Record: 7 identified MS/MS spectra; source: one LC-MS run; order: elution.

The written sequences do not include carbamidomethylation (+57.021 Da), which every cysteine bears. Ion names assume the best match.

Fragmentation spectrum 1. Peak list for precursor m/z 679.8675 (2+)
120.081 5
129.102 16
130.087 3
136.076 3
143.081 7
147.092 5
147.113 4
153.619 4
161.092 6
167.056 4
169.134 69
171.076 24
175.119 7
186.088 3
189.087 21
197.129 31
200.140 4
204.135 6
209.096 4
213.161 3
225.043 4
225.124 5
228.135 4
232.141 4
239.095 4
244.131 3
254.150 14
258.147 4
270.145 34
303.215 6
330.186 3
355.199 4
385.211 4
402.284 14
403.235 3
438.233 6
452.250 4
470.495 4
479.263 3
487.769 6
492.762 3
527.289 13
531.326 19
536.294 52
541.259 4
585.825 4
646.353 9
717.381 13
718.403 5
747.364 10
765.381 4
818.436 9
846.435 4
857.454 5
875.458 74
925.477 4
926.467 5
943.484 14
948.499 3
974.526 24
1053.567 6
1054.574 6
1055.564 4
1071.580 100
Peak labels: y1 (147.11), y2 (303.22), y3 (402.28), y4 (531.33), y5 (646.35), y7 (818.44), y8 (875.46), y8++ (438.23), y9 (974.53), y9++ (487.77), y10 (1071.58), y10++ (536.29), y11++ (585.83), b2 (189.09), b4 (385.21), y1-H2O (129.10), y1-NH3 (130.09), y8-H2O (857.45), y10-H2O (1053.57), y10-H2O++ (527.29), b2-H2O (171.08), b3-H2O (270.15), a2 (161.09), internal VP-CO (169.13), internal VP (197.13), internal PVG (254.15), internal VGT (258.15), internal PVGT (355.20), internal PVGTAD (541.26), y10-H2O iso1 (1054.57)
Call: STVPVGTADEVRK
How sure: 99%

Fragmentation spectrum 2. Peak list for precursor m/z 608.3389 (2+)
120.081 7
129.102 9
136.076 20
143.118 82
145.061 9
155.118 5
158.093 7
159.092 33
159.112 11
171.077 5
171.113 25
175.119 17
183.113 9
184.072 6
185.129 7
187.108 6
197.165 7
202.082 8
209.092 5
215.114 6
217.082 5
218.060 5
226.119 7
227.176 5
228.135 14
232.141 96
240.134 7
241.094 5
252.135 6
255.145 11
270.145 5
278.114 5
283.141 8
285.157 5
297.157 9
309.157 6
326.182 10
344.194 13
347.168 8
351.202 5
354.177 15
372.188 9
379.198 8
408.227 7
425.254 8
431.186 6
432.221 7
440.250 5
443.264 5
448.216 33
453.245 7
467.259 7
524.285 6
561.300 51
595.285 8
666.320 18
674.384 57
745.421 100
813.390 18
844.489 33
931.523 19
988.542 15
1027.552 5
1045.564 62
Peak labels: y1 (175.12), y2 (232.14), y3 (347.17), y4 (448.22), y5 (561.30), y6 (674.38), y7 (745.42), y8 (844.49), y9 (931.52), y10 (988.54), y11 (1045.56), b2 (171.11), b3 (228.14), b4 (285.16), b5 (372.19), y1-NH3 (158.09), y2-NH3 (215.11), y4-NH3 (431.19), y11-H2O (1027.55), b5-H2O (354.18), b6-H2O (453.25), b7-H2O (524.29), a2 (143.12), a5 (344.19), internal GS (145.06), internal SV-CO (159.11), internal GGS-H2O (184.07), internal AL (185.13), internal SV (187.11), internal GGS (202.08), internal TD (217.08), internal LI (227.18)
Call: GLGGSVALITDGR
How sure: 99%

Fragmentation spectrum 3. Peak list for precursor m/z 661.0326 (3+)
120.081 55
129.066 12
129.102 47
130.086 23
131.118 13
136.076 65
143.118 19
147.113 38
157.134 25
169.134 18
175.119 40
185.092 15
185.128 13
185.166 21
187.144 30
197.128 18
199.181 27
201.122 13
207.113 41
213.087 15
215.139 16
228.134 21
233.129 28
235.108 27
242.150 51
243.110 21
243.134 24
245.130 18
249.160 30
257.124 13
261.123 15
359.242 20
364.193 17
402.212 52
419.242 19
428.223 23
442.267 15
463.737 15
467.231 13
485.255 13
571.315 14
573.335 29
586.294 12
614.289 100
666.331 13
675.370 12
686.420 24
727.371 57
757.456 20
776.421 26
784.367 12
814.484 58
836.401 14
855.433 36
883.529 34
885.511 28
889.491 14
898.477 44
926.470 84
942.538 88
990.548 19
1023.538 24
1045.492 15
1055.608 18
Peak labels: y1 (147.11), y5 (573.34), y6 (686.42), y7 (757.46), y8 (814.48), y9 (885.51), y10 (942.54), y11 (1055.61), b6 (614.29), b7 (727.37), b7++ (364.19), b8 (855.43), b8++ (428.22), b9 (926.47), b9++ (463.74), y1-H2O (129.10), y1-NH3 (130.09), y4-NH3 (442.27), b5-H2O (467.23), a6 (586.29), a9 (898.48), internal AIG (242.15), internal GAGA (257.12)
Call: ERGAAEIQAIGAGALNQAIK
How sure: 99%

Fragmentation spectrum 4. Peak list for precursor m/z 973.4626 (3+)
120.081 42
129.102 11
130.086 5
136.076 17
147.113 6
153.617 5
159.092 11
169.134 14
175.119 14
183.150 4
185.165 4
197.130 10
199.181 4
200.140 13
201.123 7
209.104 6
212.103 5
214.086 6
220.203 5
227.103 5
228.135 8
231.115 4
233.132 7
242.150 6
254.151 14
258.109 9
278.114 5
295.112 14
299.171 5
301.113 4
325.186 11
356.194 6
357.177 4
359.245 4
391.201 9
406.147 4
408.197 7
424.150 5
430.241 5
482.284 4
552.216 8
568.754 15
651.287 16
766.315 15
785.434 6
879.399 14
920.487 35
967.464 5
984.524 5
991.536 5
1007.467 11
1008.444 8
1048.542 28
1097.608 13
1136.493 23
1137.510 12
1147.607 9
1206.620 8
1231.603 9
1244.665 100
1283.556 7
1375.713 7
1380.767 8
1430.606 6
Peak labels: y1 (175.12), y3 (359.25), y8 (920.49), y9 (991.54), y10 (1048.54), y11 (1147.61), y12 (1244.67), y13 (1375.71), b2 (209.10), b5 (552.22), b6 (651.29), b7 (766.32), b8 (879.40), b9 (1007.47), b10 (1136.49), b10++ (568.75), b11 (1283.56), b12 (1430.61), precursor-H2O+++ (967.46), internal PV-CO (169.13), internal PV (197.13), internal VGA (228.14), internal LQ (242.15), internal PVG (254.15), internal QE (258.11), internal FM(+15.99) (295.11), internal ADN (301.11), internal PVGA (325.19), internal DLQ (357.18), internal FM(+15.99)I (408.20), F immonium (120.08)
Call: HADNNVDLQEFM(+15.99)IMPVGAPSFTEALR
How sure: 98%

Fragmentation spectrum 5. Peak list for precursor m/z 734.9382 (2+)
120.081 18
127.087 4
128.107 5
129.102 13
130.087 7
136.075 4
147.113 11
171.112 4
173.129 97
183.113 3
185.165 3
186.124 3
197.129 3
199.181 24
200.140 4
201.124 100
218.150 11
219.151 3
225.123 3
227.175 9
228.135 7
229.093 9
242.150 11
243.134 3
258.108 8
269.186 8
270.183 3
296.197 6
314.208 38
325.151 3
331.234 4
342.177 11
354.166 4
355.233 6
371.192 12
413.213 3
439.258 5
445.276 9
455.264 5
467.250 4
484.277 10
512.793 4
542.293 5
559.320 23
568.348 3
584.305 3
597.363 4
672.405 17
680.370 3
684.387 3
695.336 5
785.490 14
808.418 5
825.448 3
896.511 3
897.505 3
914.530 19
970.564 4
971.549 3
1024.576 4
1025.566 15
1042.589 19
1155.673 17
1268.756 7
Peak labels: y1 (147.11), y2 (218.15), y3 (331.23), y4 (445.28), y5 (559.32), y6 (672.41), y7 (785.49), y8 (914.53), y9 (1042.59), y10 (1155.67), y11 (1268.76), b2 (201.12), b3 (314.21), b6 (684.39), y1-H2O (129.10), y1-NH3 (130.09), y2-H2O (200.14), y5-NH3 (542.29), y8-NH3 (897.51), y9-H2O (1024.58), y9-NH3 (1025.57), y9-H2O++ (512.79), b2-H2O (183.11), b3-H2O (296.20), a2 (173.13), internal II-CO (199.18), internal EL-H2O (225.12), internal II (227.18), internal IN (228.14), internal NN (229.09), internal IQ (242.15), internal EL (243.13), internal QE (258.11), internal INN (342.18), internal IIQ (355.23), internal IQE (371.19), internal NNIA (413.21), internal LINN (455.26), internal IIQE (484.28)
Call: TVIIQELINNIAK
How sure: 99%

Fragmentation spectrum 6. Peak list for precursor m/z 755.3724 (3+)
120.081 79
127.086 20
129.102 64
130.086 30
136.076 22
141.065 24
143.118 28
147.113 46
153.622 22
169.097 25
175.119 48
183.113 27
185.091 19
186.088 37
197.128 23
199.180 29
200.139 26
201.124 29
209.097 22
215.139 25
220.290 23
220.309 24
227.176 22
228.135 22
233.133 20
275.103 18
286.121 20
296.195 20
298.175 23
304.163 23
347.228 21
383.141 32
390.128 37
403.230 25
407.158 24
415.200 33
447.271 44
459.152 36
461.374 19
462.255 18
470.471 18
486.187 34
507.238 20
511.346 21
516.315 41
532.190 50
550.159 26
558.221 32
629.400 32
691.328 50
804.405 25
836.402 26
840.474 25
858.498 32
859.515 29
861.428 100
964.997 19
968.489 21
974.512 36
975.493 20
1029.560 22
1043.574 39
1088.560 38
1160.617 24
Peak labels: y1 (147.11), y3 (347.23), y4 (462.26), y6 (691.33), y7 (804.41), y8 (861.43), y9 (974.51), y10 (1088.56), b4 (415.20), y1-H2O (129.10), y1-NH3 (130.09), b2-H2O (169.10), internal MPG (286.12), internal PGMMD (532.19)
Call: VSMPGMMDTILNLGLNDDTVK
How sure: 90%

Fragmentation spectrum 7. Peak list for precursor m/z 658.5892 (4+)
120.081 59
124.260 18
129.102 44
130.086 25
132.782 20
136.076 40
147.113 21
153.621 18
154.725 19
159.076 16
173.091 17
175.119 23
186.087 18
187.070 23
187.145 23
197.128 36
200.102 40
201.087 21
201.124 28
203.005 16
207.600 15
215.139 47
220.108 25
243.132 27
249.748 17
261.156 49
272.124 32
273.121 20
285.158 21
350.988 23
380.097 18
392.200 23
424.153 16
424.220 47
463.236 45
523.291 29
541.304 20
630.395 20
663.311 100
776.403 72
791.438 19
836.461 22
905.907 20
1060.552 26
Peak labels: y1 (147.11), y2 (261.16), y3 (392.20), y4 (463.24), y6 (663.31), y7 (776.40), y10 (1060.55), b2 (243.13), b5 (541.30), y1-H2O (129.10), y1-NH3 (130.09), b4-H2O (424.22), b5-H2O (523.29), a2 (215.14), internal GT (159.08), internal AT (173.09), internal AN (186.09), internal DA (187.07), internal AQ (200.10), internal AE (201.09), internal IS (201.12), internal AEA (272.12), internal SAN (273.12), internal QVG (285.16)
Call: EIAQVGTISANSDATIGNIIAEAMNK
How sure: 90%

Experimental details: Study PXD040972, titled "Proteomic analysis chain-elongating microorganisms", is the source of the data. Recorded for this sample: organism: Clostridium kluyveri-dominated enrichment culture; material: cell pellet; medium: mineral medium. Digestion of the proteins employed trypsin. The mass spectrometer used was Q Exactive, with HCD as the fragmentation method.